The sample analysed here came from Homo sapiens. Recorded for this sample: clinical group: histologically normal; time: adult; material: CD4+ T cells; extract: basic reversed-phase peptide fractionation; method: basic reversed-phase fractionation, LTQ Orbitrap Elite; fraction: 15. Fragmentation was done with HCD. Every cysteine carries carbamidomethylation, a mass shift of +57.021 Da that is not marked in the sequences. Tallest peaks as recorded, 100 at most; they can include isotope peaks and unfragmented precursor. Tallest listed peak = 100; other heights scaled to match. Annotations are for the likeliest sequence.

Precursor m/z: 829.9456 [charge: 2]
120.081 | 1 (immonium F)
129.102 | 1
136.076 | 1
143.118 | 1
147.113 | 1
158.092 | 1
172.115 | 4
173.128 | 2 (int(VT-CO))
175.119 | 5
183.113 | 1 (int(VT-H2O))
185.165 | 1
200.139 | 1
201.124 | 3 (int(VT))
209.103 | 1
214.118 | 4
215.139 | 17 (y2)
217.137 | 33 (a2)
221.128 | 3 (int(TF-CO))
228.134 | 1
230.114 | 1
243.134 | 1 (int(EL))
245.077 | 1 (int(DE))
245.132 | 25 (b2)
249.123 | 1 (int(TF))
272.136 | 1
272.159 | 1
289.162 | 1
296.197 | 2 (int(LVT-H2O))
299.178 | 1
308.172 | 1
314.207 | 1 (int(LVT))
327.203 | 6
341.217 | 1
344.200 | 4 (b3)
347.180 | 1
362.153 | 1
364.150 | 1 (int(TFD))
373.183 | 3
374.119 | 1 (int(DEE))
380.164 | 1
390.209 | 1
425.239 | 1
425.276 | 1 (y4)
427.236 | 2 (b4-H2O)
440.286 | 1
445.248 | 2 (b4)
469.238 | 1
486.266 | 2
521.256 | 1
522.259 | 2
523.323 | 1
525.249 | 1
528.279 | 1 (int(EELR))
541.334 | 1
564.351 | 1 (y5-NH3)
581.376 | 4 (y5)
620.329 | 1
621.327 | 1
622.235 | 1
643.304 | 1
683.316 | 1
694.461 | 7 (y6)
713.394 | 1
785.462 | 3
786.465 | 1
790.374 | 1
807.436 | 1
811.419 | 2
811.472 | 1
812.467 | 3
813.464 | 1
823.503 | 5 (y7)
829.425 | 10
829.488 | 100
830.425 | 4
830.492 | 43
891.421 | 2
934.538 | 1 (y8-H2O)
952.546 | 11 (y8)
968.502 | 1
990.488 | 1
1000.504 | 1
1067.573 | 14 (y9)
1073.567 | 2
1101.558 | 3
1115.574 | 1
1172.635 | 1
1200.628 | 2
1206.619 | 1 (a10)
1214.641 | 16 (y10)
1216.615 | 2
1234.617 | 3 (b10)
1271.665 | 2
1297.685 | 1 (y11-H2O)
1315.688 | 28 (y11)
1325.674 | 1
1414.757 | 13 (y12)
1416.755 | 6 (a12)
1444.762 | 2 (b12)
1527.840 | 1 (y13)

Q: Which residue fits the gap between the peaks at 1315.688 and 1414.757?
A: Peak-to-peak difference 99.069; matches valine (V), residue mass 99.068.

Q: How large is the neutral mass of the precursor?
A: First m/z − 1.00728, then × 2: 1657.877 Da.

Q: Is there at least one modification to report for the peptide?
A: No reportable modification.

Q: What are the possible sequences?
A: MLVTFDEELRPLPV [0.99]